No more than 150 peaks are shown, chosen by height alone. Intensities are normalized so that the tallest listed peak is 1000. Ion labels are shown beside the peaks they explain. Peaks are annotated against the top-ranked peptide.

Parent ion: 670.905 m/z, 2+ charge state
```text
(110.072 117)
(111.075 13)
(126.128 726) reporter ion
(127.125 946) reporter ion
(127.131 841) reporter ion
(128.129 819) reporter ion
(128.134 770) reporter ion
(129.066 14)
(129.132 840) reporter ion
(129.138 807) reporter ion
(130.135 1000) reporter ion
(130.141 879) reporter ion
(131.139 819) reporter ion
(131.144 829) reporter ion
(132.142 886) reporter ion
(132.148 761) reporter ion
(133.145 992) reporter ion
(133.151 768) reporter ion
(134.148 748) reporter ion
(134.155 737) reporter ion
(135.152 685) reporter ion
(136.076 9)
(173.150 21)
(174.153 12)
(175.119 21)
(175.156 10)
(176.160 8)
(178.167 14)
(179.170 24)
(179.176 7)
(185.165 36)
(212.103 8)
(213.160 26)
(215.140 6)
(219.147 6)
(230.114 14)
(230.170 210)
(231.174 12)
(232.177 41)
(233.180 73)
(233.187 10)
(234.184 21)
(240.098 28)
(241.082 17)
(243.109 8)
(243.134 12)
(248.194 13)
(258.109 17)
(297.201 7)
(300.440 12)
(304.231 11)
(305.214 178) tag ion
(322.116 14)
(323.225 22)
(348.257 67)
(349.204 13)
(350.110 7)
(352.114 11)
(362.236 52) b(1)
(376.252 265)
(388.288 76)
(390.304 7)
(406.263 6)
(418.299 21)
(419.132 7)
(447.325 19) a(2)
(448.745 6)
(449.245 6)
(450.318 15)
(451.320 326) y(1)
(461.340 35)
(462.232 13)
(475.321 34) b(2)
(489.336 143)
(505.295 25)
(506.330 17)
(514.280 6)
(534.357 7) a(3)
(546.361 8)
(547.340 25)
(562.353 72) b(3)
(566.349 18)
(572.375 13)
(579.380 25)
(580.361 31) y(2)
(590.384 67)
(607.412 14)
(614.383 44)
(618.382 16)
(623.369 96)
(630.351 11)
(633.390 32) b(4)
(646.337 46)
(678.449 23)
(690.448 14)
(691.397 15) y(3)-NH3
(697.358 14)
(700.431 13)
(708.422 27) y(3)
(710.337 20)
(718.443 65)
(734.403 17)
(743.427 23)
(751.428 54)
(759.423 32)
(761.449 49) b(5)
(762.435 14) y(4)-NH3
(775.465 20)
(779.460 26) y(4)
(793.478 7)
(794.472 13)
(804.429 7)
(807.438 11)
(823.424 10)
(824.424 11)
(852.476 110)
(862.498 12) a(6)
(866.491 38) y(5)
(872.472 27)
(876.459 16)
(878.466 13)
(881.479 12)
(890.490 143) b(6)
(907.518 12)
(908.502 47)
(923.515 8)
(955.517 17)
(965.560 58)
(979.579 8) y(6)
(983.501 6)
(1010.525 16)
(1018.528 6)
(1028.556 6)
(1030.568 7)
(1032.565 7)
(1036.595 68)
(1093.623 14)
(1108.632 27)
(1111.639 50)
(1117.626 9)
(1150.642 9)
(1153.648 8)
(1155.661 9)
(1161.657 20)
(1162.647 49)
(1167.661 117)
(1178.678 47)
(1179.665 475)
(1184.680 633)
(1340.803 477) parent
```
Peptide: [+304.2071]-GLSAQEK[+304.2071] - 98%
Protein: Tensin-3 (TNS3, Q68CZ2) | Residues: 416-422 | Organism: Homo sapiens | Observed mass: 1339.795 Da | Stretches of unproven order: none

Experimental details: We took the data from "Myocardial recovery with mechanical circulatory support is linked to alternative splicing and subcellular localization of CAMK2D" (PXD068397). organism=Homo sapiens. Digestion was done with trypsin. Acquired on Q Exactive HF-X. Peaks come from MaxQuant's processed lists, in which most multiply charged fragments are given as 1+.